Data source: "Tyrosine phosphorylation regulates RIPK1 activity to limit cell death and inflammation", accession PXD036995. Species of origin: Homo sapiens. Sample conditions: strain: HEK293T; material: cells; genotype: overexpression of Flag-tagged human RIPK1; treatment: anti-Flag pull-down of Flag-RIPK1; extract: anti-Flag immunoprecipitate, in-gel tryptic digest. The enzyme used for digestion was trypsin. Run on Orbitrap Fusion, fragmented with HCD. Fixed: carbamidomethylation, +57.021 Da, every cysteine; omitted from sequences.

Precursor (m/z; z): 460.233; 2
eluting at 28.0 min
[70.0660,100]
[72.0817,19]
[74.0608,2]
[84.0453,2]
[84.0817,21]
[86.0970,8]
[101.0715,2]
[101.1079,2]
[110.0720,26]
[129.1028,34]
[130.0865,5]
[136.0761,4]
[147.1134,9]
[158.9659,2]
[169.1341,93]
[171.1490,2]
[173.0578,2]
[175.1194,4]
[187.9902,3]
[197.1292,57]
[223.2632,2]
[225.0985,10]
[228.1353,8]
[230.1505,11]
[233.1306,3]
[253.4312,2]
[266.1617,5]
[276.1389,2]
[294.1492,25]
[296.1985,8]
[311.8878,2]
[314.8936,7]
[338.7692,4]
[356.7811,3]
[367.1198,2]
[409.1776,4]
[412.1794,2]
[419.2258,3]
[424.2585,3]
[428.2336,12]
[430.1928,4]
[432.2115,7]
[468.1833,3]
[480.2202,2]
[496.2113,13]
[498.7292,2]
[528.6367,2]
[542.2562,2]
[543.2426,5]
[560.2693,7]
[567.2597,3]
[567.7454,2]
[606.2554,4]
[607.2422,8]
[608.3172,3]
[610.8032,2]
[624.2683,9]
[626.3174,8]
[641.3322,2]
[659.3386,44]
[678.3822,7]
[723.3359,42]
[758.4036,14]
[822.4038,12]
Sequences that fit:
#1 PVVQSDM[+15.9949]K - 99%
Calculated monoisotopic mass: 918.4481 Da
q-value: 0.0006
From protein: Heat shock 70 kDa protein 1A (HSPA1A, P0DMV8)
Residues: 81-88
Residues the ladder does not order: none
Annotation:
[70.0660,100] "Imm-P"
[72.0817,19] "Imm-V"
[74.0608,2] "unassigned"
[84.0453,2] "Imm-Q-NH3"
[84.0817,21] "Imm-K-NH3"
[86.0970,8] "unassigned"
[101.0715,2] "Imm-Q"
[101.1079,2] "Imm-K"
[110.0720,26] "unassigned"
[129.1028,34] "y1-H2O"
[130.0865,5] "y1-NH3"
[136.0761,4] "unassigned"
[147.1134,9] "y1"
[158.9659,2] "unassigned"
[169.1341,93] "a2"
[171.1490,2] "unassigned"
[173.0578,2] "unassigned"
[175.1194,4] "unassigned"
[187.9902,3] "unassigned"
[197.1292,57] "b2"
[223.2632,2] "unassigned"
[225.0985,10] "unassigned"
[228.1353,8] "int VQ"
[230.1505,11] "y2-CH4SO"
[233.1306,3] "unassigned"
[253.4312,2] "unassigned"
[266.1617,5] "unassigned"
[276.1389,2] "y2-H2O"
[294.1492,25] "y2"
[296.1985,8] "b3"
[311.8878,2] "unassigned"
[314.8936,7] "unassigned"
[338.7692,4] "unassigned"
[356.7811,3] "unassigned"
[367.1198,2] "unassigned"
[409.1776,4] "y3"
[412.1794,2] "unassigned"
[419.2258,3] "unassigned"
[424.2585,3] "b4"
[428.2336,12] "precursor-CH4SO^2+"
[430.1928,4] "int VQSD"
[432.2115,7] "y4-CH4SO"
[468.1833,3] "unassigned"
[480.2202,2] "unassigned"
[496.2113,13] "y4"
[498.7292,2] "unassigned"
[528.6367,2] "unassigned"
[542.2562,2] "unassigned"
[543.2426,5] "unassigned"
[560.2693,7] "y5-CH4SO"
[567.2597,3] "unassigned"
[567.7454,2] "unassigned"
[606.2554,4] "y5-H2O"
[607.2422,8] "y5-NH3"
[608.3172,3] "unassigned"
[610.8032,2] "unassigned"
[624.2683,9] "y5"
[626.3174,8] "b6"
[641.3322,2] "unassigned"
[659.3386,44] "y6-CH4SO"
[678.3822,7] "unassigned"
[723.3359,42] "y6"
[758.4036,14] "y7-CH4SO"
[822.4038,12] "y7"